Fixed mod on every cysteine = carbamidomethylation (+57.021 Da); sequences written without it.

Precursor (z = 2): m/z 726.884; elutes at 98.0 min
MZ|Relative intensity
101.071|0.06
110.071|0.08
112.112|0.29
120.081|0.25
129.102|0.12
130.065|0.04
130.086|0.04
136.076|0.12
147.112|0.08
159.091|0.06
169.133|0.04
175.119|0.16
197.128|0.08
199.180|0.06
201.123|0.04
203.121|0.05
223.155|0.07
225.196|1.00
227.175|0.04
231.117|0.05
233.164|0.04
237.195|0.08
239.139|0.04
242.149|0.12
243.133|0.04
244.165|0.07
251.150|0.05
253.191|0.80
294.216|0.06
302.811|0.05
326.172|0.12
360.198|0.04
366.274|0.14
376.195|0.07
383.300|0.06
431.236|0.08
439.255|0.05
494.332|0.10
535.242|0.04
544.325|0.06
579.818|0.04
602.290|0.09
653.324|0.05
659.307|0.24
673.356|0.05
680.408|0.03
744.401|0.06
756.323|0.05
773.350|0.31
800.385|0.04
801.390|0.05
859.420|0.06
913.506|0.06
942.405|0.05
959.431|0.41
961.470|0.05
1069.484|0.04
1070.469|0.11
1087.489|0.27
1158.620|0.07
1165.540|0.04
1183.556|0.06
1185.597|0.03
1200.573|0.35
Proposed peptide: (+26.02)-LIIQWNGPESNR [likely, 80%]; something else [long shot, 20%]
Neutral mass: 1451.753 Da
Peak identities: Q immonium 101.071; a1 112.112; W immonium 159.091; y1 175.119; int(II-28) 199.180; a2 225.196; int(II) 227.175; int(IQ) 242.149; b2 253.191; b3 366.274; y3 376.195; b4 494.332; y9-18^2 535.242; y5 602.290; y6 659.307; b5 680.408; y7-17 756.323; y7 773.350; y8-17 942.405; y8 959.431; y9-18 1069.484; y9-17 1070.469; y9 1087.489; y10-17 1183.556; y10 1200.573

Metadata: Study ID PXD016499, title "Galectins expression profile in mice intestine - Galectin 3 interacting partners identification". In terms of species, the sample is from Mus musculus. The sample: strain: C57BL/6; material: jejunum enterocytes. Peptides were produced with trypsin as the protease. Spectra were acquired by HCD fragmentation.